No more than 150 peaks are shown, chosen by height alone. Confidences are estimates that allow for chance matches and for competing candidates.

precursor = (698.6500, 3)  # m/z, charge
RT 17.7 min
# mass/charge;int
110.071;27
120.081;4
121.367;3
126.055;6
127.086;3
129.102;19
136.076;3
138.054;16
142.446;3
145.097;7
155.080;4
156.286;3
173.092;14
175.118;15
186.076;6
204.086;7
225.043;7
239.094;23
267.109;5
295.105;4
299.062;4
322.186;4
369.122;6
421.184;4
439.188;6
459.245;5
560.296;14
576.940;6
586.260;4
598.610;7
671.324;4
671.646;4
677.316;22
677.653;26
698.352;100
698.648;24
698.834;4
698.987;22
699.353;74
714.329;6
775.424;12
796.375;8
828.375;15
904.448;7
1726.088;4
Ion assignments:
y1	175.12
y2	322.19
y3	459.25
y4	560.30
y6	775.42
y7	904.45
y13++	828.38
b2	173.09
b4	439.19
b5	586.26
b6	714.33
y13-CH4SO++	796.38
b2-H2O	155.08
b4-H2O	421.18
a2	145.10
precursor-CH4SO+++	677.32
precursor+++	698.65
internal EH	267.11
imm H	110.07
imm F	120.08
precursor-CH4SO+++ M+1	677.65
precursor+++ M+1	698.99
Possible peptides:
#1 TAEHFQEAM[Oxidation]EESKTHFR [99%]
Mods: oxidation on M9
Calculated monoisotopic mass: 2092.9273 Da
Bonds covered: 10 of 16
Taxon: Homo sapiens
Observed mass: 2092.928 Da
Residues whose order the peaks leave open: T1-A2, E3-H4, E7-E10, S12-K13

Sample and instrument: The sample analysed here came from Homo sapiens. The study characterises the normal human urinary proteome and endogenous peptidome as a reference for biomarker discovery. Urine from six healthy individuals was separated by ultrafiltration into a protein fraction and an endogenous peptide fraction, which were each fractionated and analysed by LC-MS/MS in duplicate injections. Conditions of this sample: material: urine; clinical group: healthy; extract: protein fraction (ultrafiltration retentate, digested); fraction: fraction 7-9; method: LC-MS/MS, Q Exactive. Dissociation method: HCD.